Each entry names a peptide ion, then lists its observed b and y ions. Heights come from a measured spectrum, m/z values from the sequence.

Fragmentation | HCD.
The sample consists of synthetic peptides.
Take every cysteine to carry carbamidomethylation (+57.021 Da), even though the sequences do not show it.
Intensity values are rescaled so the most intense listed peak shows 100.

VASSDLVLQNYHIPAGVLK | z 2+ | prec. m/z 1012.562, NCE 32
147.113	8	y1
171.113	7	b2
258.145	5	b3
260.197	14	y2
359.265	2	y3
416.287	6	y4
460.204	12	b5
487.324	3	y5
573.288	24	b6
584.377	100	y6
620.346	2	y11++
672.356	11	b7
676.888	4	y12++
697.461	14	y7
726.422	3	y13++
769.404	16	b14++
782.964	2	y14++
785.440	4	b8
834.520	10	y8
840.478	2	y15++
883.994	1	y16++
913.499	1	b9
927.510	2	y17++
997.583	8	y9
1111.626	12	y10
1190.605	4	b11
1239.684	12	y11
1327.664	12	b12
1352.769	23	y12
1440.748	13	b13
1451.837	9	y13
1608.838	2	b15
1679.948	1	y15

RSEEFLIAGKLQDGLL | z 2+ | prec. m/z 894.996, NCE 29
373.183	9	b3
502.226	14	b4
545.293	11	y5
622.854	23	b11++
649.294	14	b5
658.377	9	y6
686.883	29	b12++
744.396	83	b13++
762.378	43	b6
772.907	9	b14++
786.472	6	y7
829.449	23	b15++
843.493	17	y8
875.462	100	b7
914.531	23	y9
946.499	66	b8
1003.521	29	b9
1027.615	6	y10
1131.616	34	b10
1244.700	17	b11
1372.758	3	b12

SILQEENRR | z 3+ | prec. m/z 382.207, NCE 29
175.119	6	y1
201.123	7	b2
223.135	3	y3++
287.656	4	y4++
352.178	4	y5++
416.207	17	y6++
445.263	1	y3
472.749	100	y7++
529.291	4	y8++
703.348	2	y5
814.394	3	b7

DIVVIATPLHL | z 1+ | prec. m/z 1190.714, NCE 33
229.118	13	b2
269.161	74	y2
328.187	58	b3
382.245	7	y3
427.255	62	b4
479.298	100	y4
540.339	27	b5
580.345	27	y5
611.376	17	b6
651.382	15	y6
712.424	10	b7
764.466	9	y7
863.535	4	y8
962.603	2	y9
1059.620	8	b10

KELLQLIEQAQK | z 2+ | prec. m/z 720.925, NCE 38
147.113	36	y1
258.145	100	b2
275.171	29	y2
346.208	50	y3
363.231	3	b6++
371.229	50	b3
419.773	2	b7++
474.267	40	y4
603.310	55	y5
612.372	21	b5
716.394	40	y6
725.456	34	b6
829.478	38	y7
838.540	19	b7
957.536	19	y8
967.582	14	b8
1070.620	19	y9
1095.641	5	b9
1166.678	7	b10
1183.704	12	y10
1294.737	2	b11
1312.747	5	y11

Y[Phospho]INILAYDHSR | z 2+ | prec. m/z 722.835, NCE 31
175.119	8	y1
262.151	5	y2
357.121	31	b2
399.210	27	y3
431.214	6	y7++
471.164	29	b3
487.756	3	y8++
514.237	15	y4
544.778	13	y9++
584.248	46	b4
601.320	3	y10++
677.300	35	y5
697.332	7	b5
748.337	87	y6
768.369	4	b6
861.421	100	y7
974.505	24	y8
1088.548	29	y9
1183.518	1	b9

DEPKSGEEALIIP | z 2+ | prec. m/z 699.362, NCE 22
116.071	23	y1
229.155	24	y2
245.077	2	b2
472.204	9	b9++
528.746	52	b10++
577.327	2	y11++
585.288	100	b11++
641.830	32	b12++
943.400	6	b9
1056.484	26	b10
1169.568	37	b11
1282.652	15	b12

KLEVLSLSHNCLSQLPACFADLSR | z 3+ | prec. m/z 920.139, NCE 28
175.119	6	y1
242.186	5	b2
262.151	2	y2
371.229	4	b3
375.235	9	y3
470.297	5	b4
490.262	4	y4
518.748	18	y9++
561.299	4	y5
575.290	4	y10++
583.381	4	b5
641.335	9	b11++
670.413	1	b6
697.877	7	b12++
708.367	5	y6
741.393	9	b13++
783.497	2	b7
805.422	22	b14++
861.964	23	b15++
868.398	8	y7
939.435	8	y8
1007.588	3	b9
1036.488	100	y9
1088.517	2	y19++
1121.631	3	b10
1145.059	3	y20++
1149.572	10	y10
1194.594	3	y21++
1259.115	2	y22++
1277.631	4	y11
1364.663	8	y12
1394.746	2	b12
1477.747	1	y13
1481.778	2	b13
1637.777	2	y14
1722.921	3	b15

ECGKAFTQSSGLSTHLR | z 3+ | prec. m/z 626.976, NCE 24
175.119	11	y1
213.135	3	y3++
263.658	4	y4++
288.203	9	y2
290.081	16	b2
307.174	15	y5++
347.102	2	b3
363.716	12	y6++
392.227	22	y7++
425.262	13	y3
435.743	28	y8++
461.708	10	b8++
479.259	28	y9++
505.224	13	b9++
526.310	26	y4
546.234	4	b5
548.740	6	b10++
577.251	11	b11++
593.812	17	y11++
613.342	100	y5
633.793	9	b12++
667.347	10	y12++
677.309	6	b13++
693.302	7	b6
702.865	24	y13++
726.426	19	y6
766.913	7	y14++
783.447	63	y7
794.350	10	b7
795.423	72	y15++
796.362	6	b15++
852.904	9	b16++
870.479	43	y8
875.439	4	y16++
922.409	8	b8
957.511	45	y9
1085.570	3	y10
1096.473	2	b10
1153.494	9	b11

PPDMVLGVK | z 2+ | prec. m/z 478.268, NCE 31
147.113	32	y1
195.113	3	b2
246.181	5	y2
303.203	13	y3
310.140	6	b3
416.287	15	y4
429.741	62	y8++
441.180	7	b4
515.355	6	y5
540.249	14	b5
646.396	19	y6
653.333	7	b6
710.354	23	b7
761.423	31	y7
809.423	10	b8
858.475	100	y8

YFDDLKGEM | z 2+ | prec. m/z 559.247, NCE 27
150.058	12	y1
311.139	24	b2
426.166	5	b3
464.217	13	y4
477.715	4	y8++
484.722	2	b8++
541.193	3	b4
577.301	14	y5
654.277	2	b5
692.328	15	y6
807.355	100	y7
839.393	1	b7
954.424	34	y8
968.436	8	b8